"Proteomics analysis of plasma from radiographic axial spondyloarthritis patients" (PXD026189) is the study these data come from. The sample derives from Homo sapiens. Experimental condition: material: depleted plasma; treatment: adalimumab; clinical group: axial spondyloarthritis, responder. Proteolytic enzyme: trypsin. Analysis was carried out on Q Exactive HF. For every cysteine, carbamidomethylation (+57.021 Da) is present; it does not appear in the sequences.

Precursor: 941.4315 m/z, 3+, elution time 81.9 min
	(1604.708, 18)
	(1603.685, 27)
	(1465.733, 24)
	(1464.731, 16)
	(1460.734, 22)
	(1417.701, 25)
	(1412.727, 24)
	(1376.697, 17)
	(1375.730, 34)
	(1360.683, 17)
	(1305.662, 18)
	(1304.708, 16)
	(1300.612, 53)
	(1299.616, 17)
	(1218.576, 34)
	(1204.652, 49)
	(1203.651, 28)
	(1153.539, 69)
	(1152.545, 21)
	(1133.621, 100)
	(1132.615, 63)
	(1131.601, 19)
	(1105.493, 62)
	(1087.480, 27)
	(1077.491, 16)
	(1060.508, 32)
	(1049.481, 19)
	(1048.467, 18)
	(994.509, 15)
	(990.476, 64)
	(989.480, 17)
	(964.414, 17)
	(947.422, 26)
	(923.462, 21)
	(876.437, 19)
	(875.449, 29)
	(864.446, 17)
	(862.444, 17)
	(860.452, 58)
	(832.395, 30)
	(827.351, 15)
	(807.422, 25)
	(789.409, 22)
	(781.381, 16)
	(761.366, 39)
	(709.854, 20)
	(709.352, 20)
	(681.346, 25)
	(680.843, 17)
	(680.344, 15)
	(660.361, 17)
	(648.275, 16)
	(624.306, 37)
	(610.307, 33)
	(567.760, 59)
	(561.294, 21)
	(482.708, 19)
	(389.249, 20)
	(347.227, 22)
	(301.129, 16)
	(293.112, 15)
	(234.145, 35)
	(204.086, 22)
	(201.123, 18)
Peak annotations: 234.15 is y2 +SK; 347.23 is y3 +L; 875.45 is y8; 990.48 is y9 +D; 1153.54 is y10 +Y; 1300.61 is y11 +F; 1603.69 is y14 +SSE; 301.13 is b2 +YH; 648.28 is b5 +FEA; 761.37 is b6 +L; 832.40 is b7 +A; 947.42 is b8 +D; 1048.47 is b9 +T; 1105.49 is b10 +G; 1218.58 is b11 +I; 1087.48 is b10-H2O; 1077.49 is a10
Rank 1: YHFEALADTGISSEFYDN[Deamidated]ANDLLSK with an M+1 precursor
Confidence: 0.50
Lower-ranked matches: YHFEALADTGISSEFYDNAN[Deamidated]DLLSK with an M+1 precursor, probability 0.40